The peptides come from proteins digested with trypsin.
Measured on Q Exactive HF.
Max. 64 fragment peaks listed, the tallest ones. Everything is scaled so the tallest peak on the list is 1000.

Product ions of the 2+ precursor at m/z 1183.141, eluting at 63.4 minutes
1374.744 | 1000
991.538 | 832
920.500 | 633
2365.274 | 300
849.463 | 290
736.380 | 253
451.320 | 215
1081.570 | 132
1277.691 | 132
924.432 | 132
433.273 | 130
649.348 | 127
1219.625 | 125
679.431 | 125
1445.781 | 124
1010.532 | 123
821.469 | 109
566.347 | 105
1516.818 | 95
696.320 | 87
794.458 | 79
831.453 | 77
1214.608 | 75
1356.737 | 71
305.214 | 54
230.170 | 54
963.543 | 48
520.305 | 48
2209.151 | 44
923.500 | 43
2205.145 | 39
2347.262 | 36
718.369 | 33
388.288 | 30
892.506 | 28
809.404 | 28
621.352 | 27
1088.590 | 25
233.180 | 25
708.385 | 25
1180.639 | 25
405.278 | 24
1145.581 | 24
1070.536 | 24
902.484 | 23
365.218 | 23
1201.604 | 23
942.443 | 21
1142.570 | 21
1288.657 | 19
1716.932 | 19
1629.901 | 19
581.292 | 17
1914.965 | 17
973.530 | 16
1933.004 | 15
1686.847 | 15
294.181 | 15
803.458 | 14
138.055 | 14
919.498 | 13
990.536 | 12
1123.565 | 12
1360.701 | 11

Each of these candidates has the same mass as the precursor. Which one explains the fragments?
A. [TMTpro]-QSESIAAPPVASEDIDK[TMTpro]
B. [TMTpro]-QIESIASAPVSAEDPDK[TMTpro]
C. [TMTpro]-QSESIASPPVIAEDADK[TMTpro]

(A)
Count the b and y ions that match: 25 for A, 5 for B and 15 for C.

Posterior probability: 0.99
Explained peaks:
  451.320 y1
  566.347 y2
  679.431 y3
  794.458 y4
  923.500 y5
  1010.532 y6
  1081.570 y7
  1180.639 y8
  1277.691 y9
  1374.744 y10
  1445.781 y11
  1516.818 y12
  1629.901 y13
  1716.932 y14
  1933.004 y16
  433.273 b1
  520.305 b2
  649.348 b3
  736.380 b4
  849.463 b5
  920.500 b6
  991.538 b7
  1088.590 b8
  1686.847 b14
  1914.965 b16
  1356.737 y10-H2O
  718.369 b4-H2O
  831.453 b5-H2O
  902.484 b6-H2O
  973.530 b7-H2O
  405.278 a1
  621.352 a3
  708.385 a4
  821.469 a5
  892.506 a6
  963.543 a7
  2365.274 p
  294.181 int. PPV
  365.218 int. APPV
  581.292 int. PPVASE
  305.214 tag ion